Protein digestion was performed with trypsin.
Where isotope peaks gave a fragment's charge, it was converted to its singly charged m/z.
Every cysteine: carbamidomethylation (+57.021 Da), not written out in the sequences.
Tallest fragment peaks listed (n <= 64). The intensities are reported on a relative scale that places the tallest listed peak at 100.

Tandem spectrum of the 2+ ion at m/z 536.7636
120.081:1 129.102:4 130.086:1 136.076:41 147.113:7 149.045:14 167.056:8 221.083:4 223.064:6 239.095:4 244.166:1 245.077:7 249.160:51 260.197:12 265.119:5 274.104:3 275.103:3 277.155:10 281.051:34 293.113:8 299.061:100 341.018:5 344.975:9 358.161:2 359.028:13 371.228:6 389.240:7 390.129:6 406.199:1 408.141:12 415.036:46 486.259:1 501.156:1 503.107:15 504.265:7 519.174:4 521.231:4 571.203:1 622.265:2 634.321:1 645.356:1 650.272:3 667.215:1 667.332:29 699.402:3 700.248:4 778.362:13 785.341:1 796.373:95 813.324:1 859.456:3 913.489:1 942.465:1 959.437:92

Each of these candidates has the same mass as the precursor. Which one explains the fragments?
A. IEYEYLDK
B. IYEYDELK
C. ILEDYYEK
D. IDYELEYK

B fits best. b and y ions matched to peaks: 4 for A, 10 for B, 2 for C and 3 for D.

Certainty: very strong
Interpreted peaks:
796.37 → y6
959.44 → y7
249.16 → a2
136.08 → immonium Y
667.33 → y5
778.36 → y6-H2O
260.20 → y2
408.14 → internal EYD
277.16 → b2
293.11 → internal YE
147.11 → y1
504.27 → y4
245.08 → internal DE
389.24 → y3
390.13 → internal EYD-H2O
371.23 → y3-H2O
265.12 → internal YE-CO
129.10 → y1-H2O
275.10 → internal YE-H2O
358.16 → internal DEL
406.20 → b3
813.32 → b6
130.09 → y1-NH3
571.20 → internal YEYD
486.26 → y4-H2O
785.34 → a6